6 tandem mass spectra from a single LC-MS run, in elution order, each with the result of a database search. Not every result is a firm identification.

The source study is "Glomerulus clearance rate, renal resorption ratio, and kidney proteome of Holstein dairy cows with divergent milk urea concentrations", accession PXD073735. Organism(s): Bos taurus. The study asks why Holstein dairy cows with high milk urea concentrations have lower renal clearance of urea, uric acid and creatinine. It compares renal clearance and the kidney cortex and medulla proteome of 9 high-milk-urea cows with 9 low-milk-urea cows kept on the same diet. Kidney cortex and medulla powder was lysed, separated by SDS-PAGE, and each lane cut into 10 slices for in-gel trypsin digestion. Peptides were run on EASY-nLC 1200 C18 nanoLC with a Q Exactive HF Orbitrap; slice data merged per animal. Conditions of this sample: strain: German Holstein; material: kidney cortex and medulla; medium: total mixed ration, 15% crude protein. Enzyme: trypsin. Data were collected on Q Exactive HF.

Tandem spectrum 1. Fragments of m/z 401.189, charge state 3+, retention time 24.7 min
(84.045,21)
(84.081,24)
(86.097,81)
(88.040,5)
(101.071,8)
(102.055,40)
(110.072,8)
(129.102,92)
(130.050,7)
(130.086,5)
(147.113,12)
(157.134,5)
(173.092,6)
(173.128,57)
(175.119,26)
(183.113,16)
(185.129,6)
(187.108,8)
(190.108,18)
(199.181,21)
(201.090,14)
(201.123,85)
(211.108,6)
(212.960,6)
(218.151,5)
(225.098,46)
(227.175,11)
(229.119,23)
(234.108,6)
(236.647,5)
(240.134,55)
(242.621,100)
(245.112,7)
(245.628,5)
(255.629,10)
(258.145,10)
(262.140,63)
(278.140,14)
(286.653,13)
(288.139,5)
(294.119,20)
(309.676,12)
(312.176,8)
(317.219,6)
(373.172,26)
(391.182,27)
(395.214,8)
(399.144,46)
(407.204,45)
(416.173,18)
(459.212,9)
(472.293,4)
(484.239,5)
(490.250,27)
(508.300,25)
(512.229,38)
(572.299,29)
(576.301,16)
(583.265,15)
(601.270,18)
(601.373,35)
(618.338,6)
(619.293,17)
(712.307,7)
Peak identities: 262.140: y2+ +KD, 391.182: y3+ +E, 490.250: y4+ +V, 245.628: y4++, 619.293: y5+ +E, 225.098: b2+ +SH, 399.144: b3+ +C[+71.0371], 512.229: b4+ +I, 583.265: b5+ +A, 712.307: b6+ +E, 245.112: y2-NH3+, 373.172: y3-H2O+, 84.045: imm. E-H2O, 84.081: imm. K-NH3, 86.097: imm. L/I, 88.040: imm. D, 102.055: imm. E, 110.072: imm. H
Interpretation: SHC[+71.0371]IAEVEKD (99%)
Monoisotopic mass: 1200.5445 Da | From protein: Albumin (ALB, P02769) | Cleavage: one end was not made by the enzyme | Residues whose order the peaks leave open: S1-H2, K9-D10

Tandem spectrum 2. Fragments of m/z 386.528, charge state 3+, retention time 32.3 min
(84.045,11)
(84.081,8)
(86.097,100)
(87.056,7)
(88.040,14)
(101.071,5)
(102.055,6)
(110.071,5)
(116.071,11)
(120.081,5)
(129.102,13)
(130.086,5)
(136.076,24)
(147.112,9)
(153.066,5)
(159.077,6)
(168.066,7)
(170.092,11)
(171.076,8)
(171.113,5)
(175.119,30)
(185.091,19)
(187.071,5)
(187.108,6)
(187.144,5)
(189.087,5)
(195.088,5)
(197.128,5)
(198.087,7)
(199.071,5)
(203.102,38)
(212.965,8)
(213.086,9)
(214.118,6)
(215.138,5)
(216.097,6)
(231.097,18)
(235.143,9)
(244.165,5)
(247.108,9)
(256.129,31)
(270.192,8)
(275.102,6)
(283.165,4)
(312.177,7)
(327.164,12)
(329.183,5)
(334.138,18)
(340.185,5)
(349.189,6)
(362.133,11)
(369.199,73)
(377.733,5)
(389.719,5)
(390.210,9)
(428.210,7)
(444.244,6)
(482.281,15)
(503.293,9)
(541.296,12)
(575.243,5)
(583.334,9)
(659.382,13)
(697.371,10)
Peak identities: 175.119: y1+ +R, 312.177: y2+ +H, 369.199: y3+ +G, 482.281: y4+ +I, 583.334: y5+ +T, 697.371: y6+ +N, 349.189: y6++, 199.071: b2+ +D[-18.0106]T, 362.133: b3+ +Y, 575.243: b5+ +VN, 283.165: y5-H2O++, 340.185: y6-H2O++, 389.719: y7-H2O++, 390.210: y7-NH3++, 171.076: a2+, 334.138: a3+, 171.113: int. IG, 187.144: int. TI-CO, 195.088: int. GH, 197.128: int. TI-H2O, 198.087: int. NT-H2O, 214.118: int. VN, 215.138: int. TI, 216.097: int. NT, 329.183: int. NTI, 86.097: imm. L/I, 87.056: imm. N, 110.071: imm. H, 136.076: imm. Y
Interpretation: D[-18.0106]TYVNTIGHR (30%); or DT[-18.0106]YVNTIGHR (25%); or DTYVNT[-18.0106]IGHR (15%); or something else (30%)
Same sequence; the site is what is uncertain.

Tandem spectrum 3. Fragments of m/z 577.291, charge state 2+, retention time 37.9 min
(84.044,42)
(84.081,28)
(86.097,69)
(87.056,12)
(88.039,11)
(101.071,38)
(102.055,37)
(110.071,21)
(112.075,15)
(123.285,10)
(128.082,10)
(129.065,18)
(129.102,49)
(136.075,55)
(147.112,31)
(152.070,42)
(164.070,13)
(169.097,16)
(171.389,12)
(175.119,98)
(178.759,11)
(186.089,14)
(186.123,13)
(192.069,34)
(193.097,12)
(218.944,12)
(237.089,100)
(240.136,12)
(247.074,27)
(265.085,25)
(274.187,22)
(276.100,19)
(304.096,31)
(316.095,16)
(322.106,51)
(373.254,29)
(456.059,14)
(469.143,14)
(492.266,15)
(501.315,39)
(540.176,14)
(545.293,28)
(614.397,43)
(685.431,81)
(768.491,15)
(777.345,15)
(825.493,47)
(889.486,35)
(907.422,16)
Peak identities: 175.119: y1+ +R, 274.187: y2+ +V, 373.254: y3+ +V, 501.315: y4+ +Q, 614.397: y5+ +L, 685.431: y6+ +A, 889.486: y8+ +GM[+15.9949], 265.085: b2+ +M[+31.9898]T, 322.106: b3+ +G, 469.143: b4+ +M[+15.9949], 540.176: b5+ +A, 825.493: y8-CH4SO+, 247.074: b2-H2O+, 304.096: b3-H2O+, 237.089: a2+, 276.100: int. GM[+15.9949]A, 84.044: imm. Q-NH3, 86.097: imm. L/I, 101.071: imm. Q
Interpretation: M[+31.9898]TGM[+15.9949]ALQVVR (90%)
Monoisotopic mass: 1152.5631 Da | From protein: Mitochondrial dicarboxylate carrier (SLC25A10, A0AAA9TQD3) | Residues whose order the peaks leave open: M1-T2

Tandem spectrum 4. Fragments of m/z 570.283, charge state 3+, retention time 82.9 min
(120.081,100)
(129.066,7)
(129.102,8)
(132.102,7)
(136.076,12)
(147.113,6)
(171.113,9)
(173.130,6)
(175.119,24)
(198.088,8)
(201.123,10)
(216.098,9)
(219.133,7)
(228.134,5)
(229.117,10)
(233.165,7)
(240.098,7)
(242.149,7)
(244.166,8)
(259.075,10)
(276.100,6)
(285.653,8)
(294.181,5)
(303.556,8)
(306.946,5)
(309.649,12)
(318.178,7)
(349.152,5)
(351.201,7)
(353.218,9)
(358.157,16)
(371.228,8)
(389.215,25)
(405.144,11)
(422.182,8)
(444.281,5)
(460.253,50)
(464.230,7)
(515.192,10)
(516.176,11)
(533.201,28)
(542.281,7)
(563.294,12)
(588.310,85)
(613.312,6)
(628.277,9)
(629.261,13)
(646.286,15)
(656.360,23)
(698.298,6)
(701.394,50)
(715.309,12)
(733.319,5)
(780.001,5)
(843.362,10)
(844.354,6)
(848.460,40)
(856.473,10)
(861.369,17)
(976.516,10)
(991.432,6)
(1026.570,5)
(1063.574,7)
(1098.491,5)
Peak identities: 175.119: y1+ +R, 318.178: y2+ +E[+14.0157], 389.215: y3+ +A, 460.253: y4+ +A, 588.310: y5+ +Q, 701.394: y6+ +L, 351.201: y6++, 848.460: y7+ +F, 976.516: y8+ +Q, 276.100: b2+ +QM[+15.9949], 405.144: b3+ +E, 533.201: b4+ +Q, 646.286: b5+ +I, 733.319: b6+ +S, 861.369: b7+ +Q, 285.653: y5-H2O++, 259.075: b2-NH3+, 515.192: b4-H2O+, 516.176: b4-NH3+, 628.277: b5-H2O+, 629.261: b5-NH3+, 715.309: b6-H2O+, 843.362: b7-H2O+, 844.354: b7-NH3+, 991.432: b8-NH3+, 173.130: int. IS-CO, 198.088: int. SQ-H2O, 201.123: int. IS, 216.098: int. SQ, 242.149: int. QI, 120.081: imm. F
Interpretation: QM[+15.9949]EQISQFLQAAE[+14.0157]R (90%)
Monoisotopic mass: 1707.8250 Da | From protein: Transgelin-2 (TAGLN2, Q5E9F5) | Residues whose order the peaks leave open: Q1-M2

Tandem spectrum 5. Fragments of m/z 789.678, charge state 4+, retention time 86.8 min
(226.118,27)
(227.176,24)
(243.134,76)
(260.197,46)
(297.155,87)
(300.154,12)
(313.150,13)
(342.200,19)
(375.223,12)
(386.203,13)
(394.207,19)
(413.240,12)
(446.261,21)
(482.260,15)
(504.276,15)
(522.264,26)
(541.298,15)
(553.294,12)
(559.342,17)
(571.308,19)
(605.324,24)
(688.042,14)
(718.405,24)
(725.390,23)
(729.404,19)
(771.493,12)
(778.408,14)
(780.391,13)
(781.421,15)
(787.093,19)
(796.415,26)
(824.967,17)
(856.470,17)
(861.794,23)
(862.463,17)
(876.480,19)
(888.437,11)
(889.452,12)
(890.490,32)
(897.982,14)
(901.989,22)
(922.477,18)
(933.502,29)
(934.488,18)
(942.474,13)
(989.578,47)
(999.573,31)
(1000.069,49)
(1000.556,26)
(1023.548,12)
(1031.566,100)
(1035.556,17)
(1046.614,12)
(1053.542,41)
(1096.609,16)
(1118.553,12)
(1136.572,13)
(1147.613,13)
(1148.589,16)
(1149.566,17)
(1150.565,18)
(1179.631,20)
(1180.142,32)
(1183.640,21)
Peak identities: 260.197: y2+ +LK, 375.223: y3+ +D, 446.261: y4+ +A, 559.342: y5+ +L, 771.493: y7+ +VL, 1046.614: y9+ +FQ, 897.982: y16++, 933.502: y17++ +A, 1031.566: y19++ +PV, 688.042: y19+++, 1179.631: y22++ +PAQ, 861.794: y25+++ +PGA, 243.134: b2+ +LE, 342.200: b3+ +V, 413.240: b4+ +A, 571.308: b6+ +AS, 725.390: b8+ +PG, 796.415: b9+ +A, 553.294: b6-H2O+, 778.408: b9-H2O+, 226.118: int. PGA, 297.155: int. PAQ, 300.154: int. EVA, 313.150: int. ASPG, 394.207: int. PAQP, 522.264: int. PGAPAQ, 1180.142: y22++ M+1
Interpretation: LEVAASPGAPAQPVAM[+15.9949]SLSADKFQVLLADLK picked at isotope +2 (98%)
Monoisotopic mass: 3152.6791 Da | From protein: COMM domain-containing protein 4 (COMMD4, Q5E9V6) | Residues whose order the peaks leave open: L1-E2, A5-S6, P7-G8, P10-Q12, P13-V14, M16-K22, F23-Q24, V25-L26, L30-K31

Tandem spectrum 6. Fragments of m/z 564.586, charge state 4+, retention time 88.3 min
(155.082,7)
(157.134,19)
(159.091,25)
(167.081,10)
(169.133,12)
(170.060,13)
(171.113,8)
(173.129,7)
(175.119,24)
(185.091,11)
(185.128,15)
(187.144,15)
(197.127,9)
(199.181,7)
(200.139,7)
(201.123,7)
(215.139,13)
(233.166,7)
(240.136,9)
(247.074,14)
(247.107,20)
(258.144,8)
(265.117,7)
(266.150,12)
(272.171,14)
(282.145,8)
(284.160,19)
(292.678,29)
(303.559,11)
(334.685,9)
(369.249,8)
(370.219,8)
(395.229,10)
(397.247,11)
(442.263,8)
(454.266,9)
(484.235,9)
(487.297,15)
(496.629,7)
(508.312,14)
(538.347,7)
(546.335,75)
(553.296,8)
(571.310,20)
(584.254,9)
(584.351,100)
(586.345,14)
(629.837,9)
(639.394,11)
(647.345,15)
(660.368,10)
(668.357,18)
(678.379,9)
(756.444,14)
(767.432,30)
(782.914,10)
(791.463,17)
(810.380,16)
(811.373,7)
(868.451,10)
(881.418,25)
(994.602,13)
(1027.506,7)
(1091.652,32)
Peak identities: 175.119: y1+ +R, 487.297: y4+ +PSK, 584.351: y5+ +P, 292.678: y5++, 994.602: y9+, 1091.652: y10+ +P, 546.335: y10++, 496.629: y14+++, 185.128: b2+ +AL, 442.263: b4+ +EK, 571.310: b5+ +E, 668.357: b6+ +P, 334.685: b6++, 767.432: b7+ +V, 397.247: y7-NH3++, 553.296: b5-H2O+, 157.134: a2+, 167.081: int. PS-H2O, 169.133: int. PV-CO, 173.129: int. SL-CO, 185.091: int. PS, 197.127: int. PV, 201.123: int. SL, 240.136: int. EK-H2O, 258.144: int. EK, 266.150: int. VPS-H2O, 282.145: int. PPS, 284.160: int. VPS, 395.229: int. LPPS, 454.266: int. KEPV, 484.235: int. EKEP, 508.312: int. PPSLI
Interpretation: ALEKEPVPSVLPPSLIPPSKR picked at isotope +1 (99%)
Monoisotopic mass: 2253.3097 Da | From protein: Epidermal growth factor receptor substrate 15-like 1 (EPS15L1, A0A3Q1MMI6) | Residues whose order the peaks leave open: A1-L2, E3-K4, P8-L11, P13-I16, P18-K20